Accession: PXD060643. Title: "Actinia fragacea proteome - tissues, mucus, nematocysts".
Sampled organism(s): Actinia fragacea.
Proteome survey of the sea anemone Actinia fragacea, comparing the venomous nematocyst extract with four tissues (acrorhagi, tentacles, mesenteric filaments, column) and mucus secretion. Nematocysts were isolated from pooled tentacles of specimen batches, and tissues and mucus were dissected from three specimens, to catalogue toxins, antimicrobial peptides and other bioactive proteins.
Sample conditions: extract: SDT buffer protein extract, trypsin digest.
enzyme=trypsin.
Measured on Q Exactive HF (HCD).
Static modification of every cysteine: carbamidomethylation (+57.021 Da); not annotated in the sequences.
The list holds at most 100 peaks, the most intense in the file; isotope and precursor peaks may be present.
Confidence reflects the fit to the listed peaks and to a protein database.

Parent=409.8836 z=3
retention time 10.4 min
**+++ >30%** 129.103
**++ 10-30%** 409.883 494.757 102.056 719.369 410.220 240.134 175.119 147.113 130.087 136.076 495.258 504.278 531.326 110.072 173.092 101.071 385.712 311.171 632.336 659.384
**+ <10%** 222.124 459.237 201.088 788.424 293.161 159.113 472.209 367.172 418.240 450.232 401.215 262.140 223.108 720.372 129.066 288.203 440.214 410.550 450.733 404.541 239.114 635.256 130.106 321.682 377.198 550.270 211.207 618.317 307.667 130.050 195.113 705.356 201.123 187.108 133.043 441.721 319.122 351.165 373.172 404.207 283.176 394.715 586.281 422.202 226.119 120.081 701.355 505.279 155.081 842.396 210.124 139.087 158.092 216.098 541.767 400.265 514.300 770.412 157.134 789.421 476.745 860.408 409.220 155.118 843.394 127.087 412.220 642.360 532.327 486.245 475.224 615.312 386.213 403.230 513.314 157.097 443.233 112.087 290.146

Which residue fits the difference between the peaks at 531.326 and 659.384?
The spacing comes out at 128.058. That corresponds to glutamine (Q), residue mass 128.059.

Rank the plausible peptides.
[Gln->pyro-Glu]-QKAEEQLRDK (confidence 99%)

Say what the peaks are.
imm(Q) (101.071); imm(E) (102.056); imm(R-NH3) (112.087); y1-H2O (129.103); y1-NH3 (130.087); y1-H2O M+1 (130.106); y1 (147.113); b2-H2O (222.124); b2-NH3 (223.108); b2 (240.134); y2 (262.140); a3 (283.176); b3-H2O (293.161); b3 (311.171); y5-NH3++ (321.682); y6-H2O++ (385.712); y6-H2O++ M+1 (386.213); y6++ (394.715); y3-NH3 (401.215); precursor-NH3+++ (404.207); precursor-NH3+++ M+1 (404.541); precursor+++ (409.883); precursor+++ M+1 (410.220); a4 (412.220); y3 (418.240); b4-H2O (422.202); b4 (440.214); y7-H2O++ (450.232); y7-H2O++ M+1 (450.733); y7++ (459.237); y8-NH3++ (486.245); y8++ (494.757); y8++ M+1 (495.258); y4-H2O (513.314); y4-NH3 (514.300); y4 (531.326); y4 M+1 (532.327); y5-NH3 (642.360); y5 (659.384); y6-H2O (770.412); y6 (788.424); y6 M+1 (789.421)

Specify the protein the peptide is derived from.
Rootletin-like isoform X1 (LOC116290534, A0A6P8HCS5, Actinia tenebrosa), residues 402 to 411.

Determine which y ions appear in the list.
y1, y2, y3, y4, y5, y6, y7 and y8.

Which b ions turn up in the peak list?
b2, b3 and b4.